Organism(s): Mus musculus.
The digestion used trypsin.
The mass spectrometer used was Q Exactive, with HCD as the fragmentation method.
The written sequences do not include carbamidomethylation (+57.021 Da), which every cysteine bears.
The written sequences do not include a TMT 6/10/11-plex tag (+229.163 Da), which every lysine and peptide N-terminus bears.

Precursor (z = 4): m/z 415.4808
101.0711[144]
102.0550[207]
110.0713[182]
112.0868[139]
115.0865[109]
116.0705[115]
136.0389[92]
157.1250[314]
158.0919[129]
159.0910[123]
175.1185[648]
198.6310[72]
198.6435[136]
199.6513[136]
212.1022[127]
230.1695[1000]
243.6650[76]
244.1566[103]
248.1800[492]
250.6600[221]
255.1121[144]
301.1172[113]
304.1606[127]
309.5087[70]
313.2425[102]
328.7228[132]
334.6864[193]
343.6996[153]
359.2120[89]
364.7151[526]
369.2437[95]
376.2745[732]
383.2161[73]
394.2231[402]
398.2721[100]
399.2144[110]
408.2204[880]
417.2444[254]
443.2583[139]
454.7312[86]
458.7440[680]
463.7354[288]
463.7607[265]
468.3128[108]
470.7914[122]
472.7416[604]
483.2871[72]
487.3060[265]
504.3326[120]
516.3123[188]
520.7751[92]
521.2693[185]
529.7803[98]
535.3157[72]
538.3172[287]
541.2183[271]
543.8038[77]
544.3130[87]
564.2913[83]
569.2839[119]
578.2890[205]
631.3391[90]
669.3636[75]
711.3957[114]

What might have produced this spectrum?
NRWEEPNQK
Assignment confidence: 99%
Not ruled out: none found

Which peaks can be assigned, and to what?
- y1, 376.27
- y2, 504.33
- b2^2+, 250.66
- b3^2+, 343.70
- b4^2+, 408.22
- b5^2+, 472.74
- b6^2+, 521.27
- b7^2+, 578.29
- y2-17, 487.31
- y2-17^2+, 244.16
- b2-17, 483.29
- b3-17, 669.36
- b4-18^2+, 399.21
- b5-18^2+, 463.74
- b7-18^2+, 569.28
- imm. Q, 101.07
- imm. E, 102.06
- imm. R-17, 112.09
- imm. W, 159.09
- tag ion, 230.17

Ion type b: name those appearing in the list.
b2, b3, b4, b5, b6 and b7.

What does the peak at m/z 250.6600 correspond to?
The ion observed at m/z 250.6600 is b2^2+. It represents the first 2 residues (NR), charge 2+.

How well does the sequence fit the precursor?
Calculated m/z: 415.4808; error: -0.1 ppm.